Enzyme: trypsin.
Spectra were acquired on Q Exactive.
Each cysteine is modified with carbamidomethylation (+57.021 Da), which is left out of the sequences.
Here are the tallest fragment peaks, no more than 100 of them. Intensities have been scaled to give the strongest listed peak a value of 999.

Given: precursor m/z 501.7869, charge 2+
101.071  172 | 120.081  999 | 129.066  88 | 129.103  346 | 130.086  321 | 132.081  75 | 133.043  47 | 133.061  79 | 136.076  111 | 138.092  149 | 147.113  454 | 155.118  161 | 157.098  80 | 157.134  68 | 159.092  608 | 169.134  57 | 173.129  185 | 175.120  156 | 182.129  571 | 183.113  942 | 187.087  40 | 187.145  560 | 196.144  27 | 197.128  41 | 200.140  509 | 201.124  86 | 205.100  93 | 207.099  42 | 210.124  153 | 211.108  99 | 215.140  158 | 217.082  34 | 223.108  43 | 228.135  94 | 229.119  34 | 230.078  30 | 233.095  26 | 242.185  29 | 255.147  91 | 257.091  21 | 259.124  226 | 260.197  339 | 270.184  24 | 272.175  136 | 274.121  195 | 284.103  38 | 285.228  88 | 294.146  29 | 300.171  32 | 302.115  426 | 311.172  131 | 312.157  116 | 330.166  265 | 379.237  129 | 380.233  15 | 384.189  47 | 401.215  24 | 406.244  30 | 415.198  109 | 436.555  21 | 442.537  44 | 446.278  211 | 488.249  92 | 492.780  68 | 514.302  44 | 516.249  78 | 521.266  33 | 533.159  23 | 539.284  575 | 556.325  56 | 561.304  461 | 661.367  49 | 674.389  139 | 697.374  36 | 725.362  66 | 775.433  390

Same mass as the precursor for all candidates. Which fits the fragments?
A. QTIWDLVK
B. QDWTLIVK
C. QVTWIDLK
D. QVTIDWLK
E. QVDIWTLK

D - QVTIDWLK. b and y ions matched to peaks: 1 for A, 1 for B, 5 for C, 7 for D and 4 for E.

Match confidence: almost certain, 99%
Annotated peaks: 147.113 [y1]; 260.197 [y2]; 446.278 [y3]; 561.304 [y4]; 674.389 [y5]; 775.433 [y6]; 228.135 [b2]; 129.103 [y1-H2O]; 130.086 [y1-NH3]; 242.185 [y2-H2O]; 210.124 [b2-H2O]; 211.108 [b2-NH3]; 311.172 [b3-H2O]; 312.157 [b3-NH3]; 539.284 [b5-H2O]; 725.362 [b6-H2O]; 101.071 [a1]; 200.140 [a2]; 492.780 [parent-H2O(2+)]; 330.166 [int. TID]; 415.198 [int. IDW]; 516.249 [int. TIDW]; 159.092 [immonium W]